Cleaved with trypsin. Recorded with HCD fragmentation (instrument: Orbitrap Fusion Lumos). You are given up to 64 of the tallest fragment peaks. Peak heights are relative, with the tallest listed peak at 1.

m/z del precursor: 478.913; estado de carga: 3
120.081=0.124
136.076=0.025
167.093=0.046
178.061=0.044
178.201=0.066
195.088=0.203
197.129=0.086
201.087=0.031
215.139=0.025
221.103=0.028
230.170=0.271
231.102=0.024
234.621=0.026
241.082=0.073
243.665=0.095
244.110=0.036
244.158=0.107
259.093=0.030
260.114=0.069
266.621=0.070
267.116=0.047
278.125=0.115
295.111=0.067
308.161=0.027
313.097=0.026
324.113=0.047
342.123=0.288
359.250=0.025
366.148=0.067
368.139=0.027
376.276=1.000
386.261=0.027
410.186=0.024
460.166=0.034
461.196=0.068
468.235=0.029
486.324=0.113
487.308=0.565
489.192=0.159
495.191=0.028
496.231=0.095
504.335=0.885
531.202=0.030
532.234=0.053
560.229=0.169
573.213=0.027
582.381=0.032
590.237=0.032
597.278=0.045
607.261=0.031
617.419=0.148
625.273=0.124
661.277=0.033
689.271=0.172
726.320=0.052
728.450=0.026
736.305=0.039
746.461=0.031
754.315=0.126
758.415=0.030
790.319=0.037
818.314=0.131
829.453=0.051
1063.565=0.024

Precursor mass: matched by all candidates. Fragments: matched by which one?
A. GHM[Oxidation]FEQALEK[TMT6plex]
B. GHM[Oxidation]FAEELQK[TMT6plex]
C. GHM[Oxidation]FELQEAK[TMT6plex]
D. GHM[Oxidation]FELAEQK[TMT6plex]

B, which is GHM[Oxidation]FAEELQK[TMT6plex].

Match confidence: 0.99
Marked peaks:
- 120.081: imm. F
- 167.093: a2
- 195.088: b2
- 201.087: int AE
- 230.170: tag ion
- 241.082: int EE-H2O
- 244.158: y2-NH3 2+
- 259.093: int EE
- 267.116: int M[Oxidation]F-CO
- 278.125: b3-CH4SO
- 295.111: int M[Oxidation]F
- 324.113: b3-H2O
- 342.123: b3
- 359.250: y1-NH3
- 366.148: int M[Oxidation]FA
- 376.276: y1
- 461.196: a4
- 486.324: y2-H2O
- 487.308: y2-NH3
- 489.192: b4
- 495.191: int M[Oxidation]FAE
- 496.231: b5-CH4SO
- 504.335: y2
- 532.234: a5
- 560.229: b5
- 617.419: y3
- 625.273: b6-CH4SO
- 661.277: a6
- 689.271: b6
- 728.450: y4-H2O
- 746.461: y4
- 754.315: b7-CH4SO
- 790.319: a7
- 818.314: b7